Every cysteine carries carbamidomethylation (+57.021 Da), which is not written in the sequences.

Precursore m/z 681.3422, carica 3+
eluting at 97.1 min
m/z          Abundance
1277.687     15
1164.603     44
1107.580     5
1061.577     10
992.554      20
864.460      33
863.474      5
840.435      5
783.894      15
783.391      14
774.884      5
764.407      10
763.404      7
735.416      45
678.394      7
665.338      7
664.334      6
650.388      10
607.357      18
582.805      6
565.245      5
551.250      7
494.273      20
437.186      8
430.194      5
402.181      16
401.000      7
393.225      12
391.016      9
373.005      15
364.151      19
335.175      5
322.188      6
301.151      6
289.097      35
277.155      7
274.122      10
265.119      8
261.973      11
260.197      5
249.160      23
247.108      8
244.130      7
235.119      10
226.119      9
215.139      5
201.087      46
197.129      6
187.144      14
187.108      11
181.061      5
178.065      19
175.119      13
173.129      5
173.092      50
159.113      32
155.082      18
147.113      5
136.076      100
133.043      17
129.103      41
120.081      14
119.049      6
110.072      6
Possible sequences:
1. AEYLCQIGDKEGALTAFR, probability 0.99
Calculated mass: 2040.9939 Da
Mass error: +5.3 ppm
Explained intensity: 68%
Bond coverage: 15 of 17
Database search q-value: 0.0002
From protein: 26S proteasome non-ATPase regulatory subunit 6 (Psmd6, Q99JI4)
Precursor neutral mass: 2041.005 Da
Residues the ladder does not order: A1-E2, C5-Q6
Explained peaks: 120.081 -> imm. F, 133.043 -> imm. C(cam), 136.076 -> imm. Y, 173.092 -> a2, 175.119 -> y1, 187.144 -> internal LT-CO, 197.129 -> internal LT-H2O, 201.087 -> b2, 215.139 -> internal LT, 244.130 -> internal DK, 249.160 -> internal YL-CO, 274.122 -> internal LC, 277.155 -> internal YL, 289.097 -> internal CQ, 301.151 -> internal GDK, 322.188 -> y2, 364.151 -> b3, 393.225 -> y3, 402.181 -> internal LCQ, 430.194 -> internal GDKE, 437.186 -> internal YLC, 494.273 -> y4, 565.245 -> internal YLCQ, 582.805 -> y11(2+), 607.357 -> y5, 678.394 -> y6, 735.416 -> y7, 783.391 -> y14(2+), 783.894 -> y14(2+) isotope, 864.460 -> y8, 992.554 -> y9, 1107.580 -> y10, 1164.603 -> y11, 1277.687 -> y12

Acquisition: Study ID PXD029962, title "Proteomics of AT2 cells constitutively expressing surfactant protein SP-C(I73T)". Sampled organism(s): Mus musculus. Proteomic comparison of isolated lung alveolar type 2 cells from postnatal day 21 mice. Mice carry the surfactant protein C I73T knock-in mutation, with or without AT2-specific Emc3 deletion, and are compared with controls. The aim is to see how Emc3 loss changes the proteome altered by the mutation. The protease here was trypsin. Run on Q Exactive HF, fragmented with HCD.